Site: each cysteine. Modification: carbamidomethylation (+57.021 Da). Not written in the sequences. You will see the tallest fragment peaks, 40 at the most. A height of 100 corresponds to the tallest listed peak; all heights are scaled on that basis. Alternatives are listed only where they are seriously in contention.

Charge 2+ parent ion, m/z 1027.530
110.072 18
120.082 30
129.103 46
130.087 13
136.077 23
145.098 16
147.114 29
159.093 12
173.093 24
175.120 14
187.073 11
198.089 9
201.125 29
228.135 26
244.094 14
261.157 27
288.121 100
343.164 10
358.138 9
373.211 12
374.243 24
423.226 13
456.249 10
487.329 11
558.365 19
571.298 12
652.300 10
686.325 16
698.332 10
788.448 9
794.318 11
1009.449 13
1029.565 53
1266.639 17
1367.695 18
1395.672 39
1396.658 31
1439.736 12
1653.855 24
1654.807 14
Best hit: TADIGGTATTTEFTEAIINK (prob. 90%)
Mods: none
Molecular formula: C88H144N22O34
Share of listed intensity explained: 54%
Organism: Candida albicans
Stretches of unproven order: T1-A2, G5-A8, T10-F13, T14-E15
Assignments: 147.114 is y1 | 261.157 is y2 | 374.243 is y3 | 487.329 is y4 | 558.365 is y5 | 788.448 is y7 | 1266.639 is y11 | 1367.695 is y12 | 1653.855 is y16 | 173.093 is b2 | 288.121 is b3 | 129.103 is y1-H2O | 130.087 is y1-NH3 | 145.098 is a2 | 187.073 is internal AD | 228.135 is internal IN | 343.164 is internal DIGG | 120.082 is imm F

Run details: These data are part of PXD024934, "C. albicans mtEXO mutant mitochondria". Species: Candida albicans. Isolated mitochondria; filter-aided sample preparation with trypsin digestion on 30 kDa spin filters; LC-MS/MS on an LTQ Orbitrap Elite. Sample conditions: material: isolated mitochondria; extract: FASP trypsin digest. Cleavage enzyme: trypsin. Fragmentation by HCD; spectra measured on LTQ Orbitrap Elite.